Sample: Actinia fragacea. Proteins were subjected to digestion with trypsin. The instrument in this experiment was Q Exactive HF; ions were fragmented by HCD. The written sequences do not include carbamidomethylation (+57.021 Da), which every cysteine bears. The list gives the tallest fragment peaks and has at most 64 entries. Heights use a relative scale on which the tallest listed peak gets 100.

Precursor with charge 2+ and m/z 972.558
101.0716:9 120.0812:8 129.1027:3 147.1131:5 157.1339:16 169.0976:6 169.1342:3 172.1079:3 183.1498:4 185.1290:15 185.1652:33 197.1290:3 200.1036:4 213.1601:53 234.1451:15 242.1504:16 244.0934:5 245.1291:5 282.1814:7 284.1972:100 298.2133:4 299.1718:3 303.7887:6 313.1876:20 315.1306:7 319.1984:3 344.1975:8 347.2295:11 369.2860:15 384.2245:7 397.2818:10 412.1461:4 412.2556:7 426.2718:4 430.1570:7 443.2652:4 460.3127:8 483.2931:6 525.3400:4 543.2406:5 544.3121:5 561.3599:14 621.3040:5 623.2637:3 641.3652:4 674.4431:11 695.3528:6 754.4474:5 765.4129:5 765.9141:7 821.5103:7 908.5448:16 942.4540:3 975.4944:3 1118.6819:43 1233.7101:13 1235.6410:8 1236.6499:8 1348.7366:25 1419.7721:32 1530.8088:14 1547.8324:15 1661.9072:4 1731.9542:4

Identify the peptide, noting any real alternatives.
1) VIAIQADDPISFLTLLSK | confident

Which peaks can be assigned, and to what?
284.1972 = b3, 213.1601 = b2, 1118.6819 = y10, 185.1652 = a2, 1419.7721 = y13, 1348.7366 = y12, 313.1876 = int. AIQ, 908.5448 = y8, 242.1504 = int. IQ, 157.1339 = int. IA-CO, 185.1290 = int. IA, 1547.8324 = y14, 234.1451 = y2, 369.2860 = a4, 561.3599 = y5, 1530.8088 = y14-NH3, 1233.7101 = y11, 347.2295 = y3, 674.4431 = y6, 397.2818 = b4, 101.0716 = Q immonium, 120.0812 = F immonium, 460.3127 = y4, 384.2245 = int. AIQA, 315.1306 = int. QAD, 765.9141 = y14-NH3++, 430.1570 = int. QADD, 821.5103 = y7, 765.4129 = y14-H2O++, 147.1131 = y1, 426.2718 = int. IAIQ, 525.3400 = b5, 298.2133 = int. IAI, 1731.9542 = y16, 200.1036 = int. QA, 129.1027 = y1-H2O, 172.1079 = int. QA-CO

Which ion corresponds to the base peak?
mz=284.1972; ion=b3; description=the first 3 residues (VIA), charge 1+